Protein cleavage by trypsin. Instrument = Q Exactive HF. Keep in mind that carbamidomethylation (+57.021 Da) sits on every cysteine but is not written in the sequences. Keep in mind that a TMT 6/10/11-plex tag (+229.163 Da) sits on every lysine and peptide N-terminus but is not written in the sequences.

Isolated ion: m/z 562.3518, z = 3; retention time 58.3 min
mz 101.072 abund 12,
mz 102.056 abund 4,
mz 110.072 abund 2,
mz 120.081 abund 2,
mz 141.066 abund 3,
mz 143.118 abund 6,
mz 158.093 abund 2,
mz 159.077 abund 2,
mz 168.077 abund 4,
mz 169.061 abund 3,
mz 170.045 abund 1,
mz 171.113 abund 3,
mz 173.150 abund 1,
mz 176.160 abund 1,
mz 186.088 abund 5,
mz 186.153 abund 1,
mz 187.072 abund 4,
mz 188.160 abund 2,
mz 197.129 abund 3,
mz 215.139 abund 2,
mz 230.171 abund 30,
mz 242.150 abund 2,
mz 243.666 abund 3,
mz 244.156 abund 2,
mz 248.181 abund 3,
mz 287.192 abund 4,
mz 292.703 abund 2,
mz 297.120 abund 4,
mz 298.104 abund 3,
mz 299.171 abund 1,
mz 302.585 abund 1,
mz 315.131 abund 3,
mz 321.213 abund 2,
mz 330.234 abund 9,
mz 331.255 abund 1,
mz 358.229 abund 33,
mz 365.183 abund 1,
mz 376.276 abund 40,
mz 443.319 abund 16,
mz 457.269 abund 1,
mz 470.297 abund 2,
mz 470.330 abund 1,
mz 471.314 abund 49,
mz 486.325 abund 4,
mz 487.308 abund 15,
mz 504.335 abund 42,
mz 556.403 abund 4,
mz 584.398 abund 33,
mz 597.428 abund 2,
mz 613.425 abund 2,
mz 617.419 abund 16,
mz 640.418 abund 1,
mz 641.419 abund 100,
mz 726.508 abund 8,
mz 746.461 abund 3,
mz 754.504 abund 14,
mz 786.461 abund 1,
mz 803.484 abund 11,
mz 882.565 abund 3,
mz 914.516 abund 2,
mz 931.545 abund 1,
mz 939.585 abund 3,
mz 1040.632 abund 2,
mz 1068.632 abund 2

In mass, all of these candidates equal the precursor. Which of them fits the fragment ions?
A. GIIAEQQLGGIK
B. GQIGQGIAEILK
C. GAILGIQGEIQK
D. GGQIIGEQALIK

Option: C; peptide: GAILGIQGEIQK. Matching the b and y ions to the spectrum gives 3 for A, 2 for B, 15 for C and 2 for D.

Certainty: 0.99
Fragment matches: 101.072 [Imm-Q], 102.056 [Imm-E], 143.118 [internal LG-CO], 158.093 [internal QG-CO], 159.077 [internal GE-CO], 169.061 [internal GE-H2O], 171.113 [internal LG], 186.088 [internal QG], 187.072 [internal GE], 230.171 [intact tag], 242.150 [internal IQ], 244.156 [y2-NH3^2], 287.192 [b1], 297.120 [internal QGE-H2O], 299.171 [internal GIQ], 315.131 [internal QGE], 330.234 [a2], 358.229 [b2], 376.276 [y1], 443.319 [a3], 457.269 [y6-H2O^2], 471.314 [b3], 486.325 [y2-H2O], 487.308 [y2-NH3], 504.335 [y2], 556.403 [a4], 584.398 [b4], 613.425 [a5], 617.419 [y3], 641.419 [b5], 726.508 [a6], 746.461 [y4], 754.504 [b6], 786.461 [y5-NH3], 803.484 [y5], 882.565 [b7], 914.516 [y6-NH3], 931.545 [y6], 939.585 [b8], 1040.632 [a9], 1068.632 [b9]